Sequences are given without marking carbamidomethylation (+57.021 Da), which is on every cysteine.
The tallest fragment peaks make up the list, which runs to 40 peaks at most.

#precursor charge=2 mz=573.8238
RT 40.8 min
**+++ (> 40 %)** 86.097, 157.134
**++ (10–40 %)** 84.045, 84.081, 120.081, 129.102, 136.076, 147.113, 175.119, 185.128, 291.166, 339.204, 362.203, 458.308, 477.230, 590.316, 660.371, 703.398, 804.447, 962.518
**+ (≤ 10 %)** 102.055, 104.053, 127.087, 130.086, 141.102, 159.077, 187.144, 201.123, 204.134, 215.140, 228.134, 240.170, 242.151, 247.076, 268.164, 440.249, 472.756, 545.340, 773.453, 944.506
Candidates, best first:
  ALGTTLLDASGK, probability 99%
Molecular formula: C49H87N13O18
Monoisotopic mass: 1145.6292 Da
Mass error: +3.3 ppm
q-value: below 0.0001
Observed mass: 1145.633 Da
Order taken from the database: A1-L2
What each peak is: 84.081 [imm(K-NH3)]; 86.097 [imm(L/I)]; 129.102 [y1-H2O]; 130.086 [y1-NH3]; 147.113 [y1]; 157.134 [a2]; 159.077 [internal GT]; 185.128 [b2]; 187.144 [internal TL-CO]; 204.134 [y2]; 215.140 [internal TL]; 242.151 [b3]; 291.166 [y3]; 362.203 [y4]; 472.756 [y10-H2O²⁺]; 477.230 [y5]; 590.316 [y6]; 703.398 [y7]; 804.447 [y8]; 944.506 [y10-H2O]; 962.518 [y10]

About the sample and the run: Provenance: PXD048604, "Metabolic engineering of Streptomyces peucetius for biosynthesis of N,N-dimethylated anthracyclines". The sample originates from Streptomyces peucetius subsp. caesius. Peptides were generated by digestion with trypsin. Instrument and fragmentation method: Q Exactive HF, HCD.